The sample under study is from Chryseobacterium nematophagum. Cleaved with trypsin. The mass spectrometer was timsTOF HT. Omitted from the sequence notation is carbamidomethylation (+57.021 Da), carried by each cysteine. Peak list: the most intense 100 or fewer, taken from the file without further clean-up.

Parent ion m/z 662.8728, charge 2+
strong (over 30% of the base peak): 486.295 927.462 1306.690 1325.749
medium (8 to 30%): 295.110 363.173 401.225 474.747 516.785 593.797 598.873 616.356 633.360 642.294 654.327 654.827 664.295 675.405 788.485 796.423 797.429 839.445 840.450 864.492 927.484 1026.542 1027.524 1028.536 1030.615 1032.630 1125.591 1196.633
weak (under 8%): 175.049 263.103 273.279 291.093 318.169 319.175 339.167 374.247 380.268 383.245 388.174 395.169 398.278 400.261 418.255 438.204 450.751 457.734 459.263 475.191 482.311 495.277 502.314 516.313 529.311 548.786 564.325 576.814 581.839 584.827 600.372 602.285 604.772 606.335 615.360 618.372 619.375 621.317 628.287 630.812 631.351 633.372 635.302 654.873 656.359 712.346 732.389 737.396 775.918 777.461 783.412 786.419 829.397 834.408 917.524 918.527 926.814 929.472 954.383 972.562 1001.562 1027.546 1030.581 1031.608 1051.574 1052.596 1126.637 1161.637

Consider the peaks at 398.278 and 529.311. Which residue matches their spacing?
Difference 131.033, in line with methionine (M) (residue mass 131.040).

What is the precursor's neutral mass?
The calculation (m/z − 1.00728) × 2 returns 1323.731 Da.

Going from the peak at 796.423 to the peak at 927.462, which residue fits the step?
The match is methionine (M): gap 131.039, residue mass 131.040.

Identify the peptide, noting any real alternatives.
KAVVMYFPIQ(+0.98)K
Assignment confidence: near certain, 98%

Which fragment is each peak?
{"380.268": "b4-18", "398.278": "b4", "486.295": "y4", "516.785": "b9-17^2+", "529.311": "b5", "633.360": "y5", "796.423": "y6", "839.445": "b7", "840.450": "b7 iso1", "927.462": "y7", "1026.542": "y8", "1027.546": "y8 iso1", "1125.591": "y9", "1196.633": "y10"}

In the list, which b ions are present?
b4, b5 and b7.

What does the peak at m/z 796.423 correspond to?
Ion: y6. m/z: 796.423. Corresponds to the last 6 residues (YFPIQK), charge 1+.

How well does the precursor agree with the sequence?
Theory gives m/z 662.8703; the error is then +3.7 ppm.